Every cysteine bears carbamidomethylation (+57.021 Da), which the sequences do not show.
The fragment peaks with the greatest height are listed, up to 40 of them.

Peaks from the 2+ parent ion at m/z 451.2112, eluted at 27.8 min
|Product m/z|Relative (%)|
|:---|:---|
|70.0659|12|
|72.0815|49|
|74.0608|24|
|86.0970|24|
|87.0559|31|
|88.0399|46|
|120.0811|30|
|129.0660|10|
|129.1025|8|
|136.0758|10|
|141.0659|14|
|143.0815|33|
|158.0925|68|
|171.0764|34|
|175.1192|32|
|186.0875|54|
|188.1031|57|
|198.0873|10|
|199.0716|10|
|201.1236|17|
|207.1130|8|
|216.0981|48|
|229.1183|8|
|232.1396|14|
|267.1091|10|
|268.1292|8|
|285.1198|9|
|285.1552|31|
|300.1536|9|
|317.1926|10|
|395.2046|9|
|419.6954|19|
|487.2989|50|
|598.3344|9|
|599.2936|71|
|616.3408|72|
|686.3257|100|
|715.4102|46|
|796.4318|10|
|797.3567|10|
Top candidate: NTSFGYGR, 0.99
Formula: C39H56N12O13
Calculated mass: 900.4090 Da
Explained intensity: 47%
Backbone bonds with an ion: 5 of 7
Order taken from the database: N1-T2, F4-G5
Peaks accounted for:
74.0608	imm. T
87.0559	a1
120.0811	imm. F
136.0758	imm. Y
158.0925	y1-NH3
175.1192	y1
188.1031	a2
198.0873	b2-H2O
199.0716	b2-NH3
216.0981	b2
232.1396	y2
285.1198	b3-H2O
300.1536	y5++
395.2046	y3
599.2936	y5
686.3257	y6
Further peaks fit a co-eluting peptide: NAVEGIAAR (2+, m/z 450.75): b2 186.0875, b3 285.1552, y3 317.1926, y5 487.2989, y6 616.3408, y7 715.4102

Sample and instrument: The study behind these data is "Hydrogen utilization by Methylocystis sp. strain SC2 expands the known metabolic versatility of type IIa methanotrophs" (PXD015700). In terms of species, the sample is from Methylocystis hydrogenophila. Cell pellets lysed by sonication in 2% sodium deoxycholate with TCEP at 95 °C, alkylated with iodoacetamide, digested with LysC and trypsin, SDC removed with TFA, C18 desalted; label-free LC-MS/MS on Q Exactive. The sample: strain: SC2; material: cells. Cleaved with trypsin. MS/MS acquired on Q Exactive.